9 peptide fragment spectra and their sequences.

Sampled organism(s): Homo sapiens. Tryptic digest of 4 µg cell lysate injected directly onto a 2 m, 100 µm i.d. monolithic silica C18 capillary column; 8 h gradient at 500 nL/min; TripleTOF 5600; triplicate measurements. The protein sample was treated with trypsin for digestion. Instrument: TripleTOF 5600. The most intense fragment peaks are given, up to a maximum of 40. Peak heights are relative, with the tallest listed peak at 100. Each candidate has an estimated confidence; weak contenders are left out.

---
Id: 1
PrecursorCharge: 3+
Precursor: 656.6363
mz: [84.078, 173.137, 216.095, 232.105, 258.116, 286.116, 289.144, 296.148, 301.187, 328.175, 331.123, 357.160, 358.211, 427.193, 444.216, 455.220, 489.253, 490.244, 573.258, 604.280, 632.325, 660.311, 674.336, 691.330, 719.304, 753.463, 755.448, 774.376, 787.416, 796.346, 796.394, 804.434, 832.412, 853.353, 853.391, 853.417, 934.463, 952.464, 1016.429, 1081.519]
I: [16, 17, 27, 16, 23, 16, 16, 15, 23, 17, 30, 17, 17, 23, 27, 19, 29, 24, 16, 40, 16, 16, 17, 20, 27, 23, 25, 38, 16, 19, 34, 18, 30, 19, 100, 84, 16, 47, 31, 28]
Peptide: SQDLESVQEVGGSYWQR, 99%
Annotation:
m/z 853.391: y7
m/z 952.464: y8
m/z 331.123: b3
m/z 489.253: y3
m/z 1081.519: y9
m/z 444.216: b4
m/z 216.095: b2
m/z 934.463: y8-H2O
m/z 573.258: b5

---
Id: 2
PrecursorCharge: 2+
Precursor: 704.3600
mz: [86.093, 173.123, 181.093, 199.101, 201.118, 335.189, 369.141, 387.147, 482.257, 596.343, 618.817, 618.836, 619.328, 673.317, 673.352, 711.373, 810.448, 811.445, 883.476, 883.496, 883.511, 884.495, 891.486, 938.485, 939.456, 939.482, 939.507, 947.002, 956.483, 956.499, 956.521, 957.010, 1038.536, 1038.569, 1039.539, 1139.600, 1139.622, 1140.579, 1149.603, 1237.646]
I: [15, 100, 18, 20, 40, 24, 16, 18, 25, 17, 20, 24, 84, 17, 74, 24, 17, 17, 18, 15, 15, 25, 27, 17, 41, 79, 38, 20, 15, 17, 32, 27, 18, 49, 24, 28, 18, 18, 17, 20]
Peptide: HMTVKNKYATSK, 90%
Annotation:
m/z 1038.569: y9
m/z 939.507: y8
m/z 335.189: y3
m/z 711.373: b6
m/z 1139.622: y10
m/z 811.445: y7

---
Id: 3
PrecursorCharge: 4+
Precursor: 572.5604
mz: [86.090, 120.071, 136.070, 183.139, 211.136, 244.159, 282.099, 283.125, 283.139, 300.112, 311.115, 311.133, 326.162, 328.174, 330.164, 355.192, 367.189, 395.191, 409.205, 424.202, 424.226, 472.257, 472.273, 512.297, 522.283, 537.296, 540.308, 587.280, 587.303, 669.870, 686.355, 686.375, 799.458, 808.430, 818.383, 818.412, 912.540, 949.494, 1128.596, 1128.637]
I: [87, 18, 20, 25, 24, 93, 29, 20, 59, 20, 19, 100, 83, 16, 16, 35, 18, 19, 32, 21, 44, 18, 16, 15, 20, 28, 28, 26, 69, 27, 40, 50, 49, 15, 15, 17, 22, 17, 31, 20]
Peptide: YFILPDSLPLDTLLVDVEPK, 90%
Annotation:
m/z 587.303: y5
m/z 283.139: a2
m/z 686.375: y6
m/z 799.458: y7
m/z 424.226: b3
m/z 355.192: y3-H2O
m/z 1128.596: y10
m/z 669.870: y12++
m/z 912.540: y8
m/z 818.412: b7-H2O
m/z 949.494: b8
m/z 330.164: internal LDT
m/z 472.273: y4

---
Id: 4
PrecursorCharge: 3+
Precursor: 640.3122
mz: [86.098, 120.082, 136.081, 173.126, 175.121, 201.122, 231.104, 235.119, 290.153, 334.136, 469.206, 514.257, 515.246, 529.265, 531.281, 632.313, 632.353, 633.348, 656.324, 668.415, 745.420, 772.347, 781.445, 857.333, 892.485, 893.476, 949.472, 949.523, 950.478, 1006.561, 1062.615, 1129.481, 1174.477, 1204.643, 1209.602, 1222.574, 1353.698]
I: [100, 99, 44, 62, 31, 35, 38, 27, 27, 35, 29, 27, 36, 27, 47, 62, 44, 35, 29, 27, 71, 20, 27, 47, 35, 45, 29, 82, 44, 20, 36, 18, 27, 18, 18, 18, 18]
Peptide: SLYEGFC(+57.02)LGFLTQLDR, 90%
Annotation:
m/z 86.098: immonium L/I
m/z 120.082: immonium F
m/z 949.523: y8
m/z 745.420: y6
m/z 173.126: a2
m/z 531.281: y4
m/z 857.333: b7
m/z 1062.615: y9
m/z 201.122: b2
m/z 334.136: internal EGF
m/z 892.485: y7
m/z 175.121: y1
m/z 514.257: y4-NH3

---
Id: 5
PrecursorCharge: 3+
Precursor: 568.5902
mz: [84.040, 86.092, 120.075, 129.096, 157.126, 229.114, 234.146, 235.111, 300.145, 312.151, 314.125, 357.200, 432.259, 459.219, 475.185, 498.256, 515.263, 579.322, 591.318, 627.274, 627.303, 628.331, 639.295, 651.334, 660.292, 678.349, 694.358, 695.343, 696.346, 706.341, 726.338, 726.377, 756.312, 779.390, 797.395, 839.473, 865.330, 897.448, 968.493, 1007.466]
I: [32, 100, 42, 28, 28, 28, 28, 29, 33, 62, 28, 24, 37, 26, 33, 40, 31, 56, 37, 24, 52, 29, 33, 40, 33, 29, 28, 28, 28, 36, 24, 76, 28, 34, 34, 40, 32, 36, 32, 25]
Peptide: C(+57.02)SNLC(+57.02)TEIVEYTSK, 90%
Annotation:
m/z 726.377: y6
m/z 627.303: y5
m/z 498.256: y4
m/z 968.493: y8
m/z 865.330: b7
m/z 234.146: y2

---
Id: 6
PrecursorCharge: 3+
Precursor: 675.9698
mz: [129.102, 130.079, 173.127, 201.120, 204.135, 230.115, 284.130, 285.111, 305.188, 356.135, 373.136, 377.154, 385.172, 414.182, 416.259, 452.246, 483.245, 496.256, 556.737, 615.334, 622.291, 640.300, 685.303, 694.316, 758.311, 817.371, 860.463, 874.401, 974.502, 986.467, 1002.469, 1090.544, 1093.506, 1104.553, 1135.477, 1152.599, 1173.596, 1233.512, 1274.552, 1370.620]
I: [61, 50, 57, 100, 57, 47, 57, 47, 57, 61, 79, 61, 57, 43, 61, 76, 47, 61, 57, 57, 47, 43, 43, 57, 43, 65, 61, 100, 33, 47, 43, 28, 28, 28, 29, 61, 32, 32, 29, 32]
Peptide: EDQPAVPGETQGDSYFTGK, 90%
Annotation:
m/z 874.401: y8
m/z 373.136: b3
m/z 452.246: y4
m/z 817.371: y7
m/z 129.102: y1-H2O
m/z 204.135: y2
m/z 385.172: internal PGET
m/z 622.291: b6-H2O
m/z 640.300: b6
m/z 685.303: y13-NH3++
m/z 1002.469: y9
m/z 1135.477: b11-NH3

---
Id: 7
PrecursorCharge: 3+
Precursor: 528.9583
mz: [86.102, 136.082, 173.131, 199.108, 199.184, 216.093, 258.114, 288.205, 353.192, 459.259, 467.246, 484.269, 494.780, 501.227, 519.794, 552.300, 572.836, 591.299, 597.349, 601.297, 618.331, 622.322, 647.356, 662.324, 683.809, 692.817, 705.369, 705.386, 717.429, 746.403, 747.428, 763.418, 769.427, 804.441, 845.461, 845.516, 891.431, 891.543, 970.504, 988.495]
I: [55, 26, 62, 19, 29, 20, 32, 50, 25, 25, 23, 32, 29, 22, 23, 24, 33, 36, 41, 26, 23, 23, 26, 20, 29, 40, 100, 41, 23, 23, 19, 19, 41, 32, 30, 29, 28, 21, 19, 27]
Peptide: ILQELPSVSQETLK, 90%
Annotation:
m/z 705.369: y6
m/z 597.349: b5
m/z 484.269: b4
m/z 804.441: y7
m/z 199.184: a2
m/z 353.192: y6++
m/z 618.331: y5
m/z 467.246: b4-NH3
m/z 763.418: b7-H2O
m/z 970.504: y9-H2O

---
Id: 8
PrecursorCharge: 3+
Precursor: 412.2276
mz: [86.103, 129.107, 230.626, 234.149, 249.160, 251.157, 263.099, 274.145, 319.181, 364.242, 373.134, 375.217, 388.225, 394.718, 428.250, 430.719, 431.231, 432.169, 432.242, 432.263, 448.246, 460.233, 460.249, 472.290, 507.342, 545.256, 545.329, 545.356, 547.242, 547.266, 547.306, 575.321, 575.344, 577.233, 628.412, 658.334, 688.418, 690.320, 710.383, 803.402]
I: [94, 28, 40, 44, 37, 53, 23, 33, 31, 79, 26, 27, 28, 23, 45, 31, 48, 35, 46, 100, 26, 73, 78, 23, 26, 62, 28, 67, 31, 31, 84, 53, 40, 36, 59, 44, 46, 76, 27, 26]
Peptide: IHIPGGLSPESK, 85%
Annotation:
m/z 460.233: y4
m/z 575.321: b6
m/z 688.418: b7
m/z 234.149: y2
m/z 230.626: y4++
m/z 274.145: y5++
m/z 547.266: y5
m/z 388.225: b8++

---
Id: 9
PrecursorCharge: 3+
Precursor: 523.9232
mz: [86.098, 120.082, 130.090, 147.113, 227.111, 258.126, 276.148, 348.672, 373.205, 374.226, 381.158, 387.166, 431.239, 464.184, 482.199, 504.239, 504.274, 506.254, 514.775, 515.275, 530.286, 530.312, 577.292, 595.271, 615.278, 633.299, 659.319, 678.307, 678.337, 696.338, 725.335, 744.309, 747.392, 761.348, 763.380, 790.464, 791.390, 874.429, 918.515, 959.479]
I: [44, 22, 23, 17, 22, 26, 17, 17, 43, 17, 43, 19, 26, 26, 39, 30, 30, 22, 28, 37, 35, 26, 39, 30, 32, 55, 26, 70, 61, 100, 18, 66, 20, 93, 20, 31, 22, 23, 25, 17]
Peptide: DHQTITIQEMPEK, 99%
Annotation:
m/z 696.338: b6
m/z 761.348: y6
m/z 678.307: b6-H2O
m/z 744.309: y6-NH3
m/z 633.299: y5
m/z 86.098: immonium L/I
m/z 373.205: y3
m/z 381.158: b3
m/z 482.199: b4
m/z 615.278: y5-H2O
m/z 504.239: y4
m/z 464.184: b4-H2O
m/z 874.429: y7
m/z 791.390: b7-H2O
m/z 147.113: y1
m/z 348.672: b6++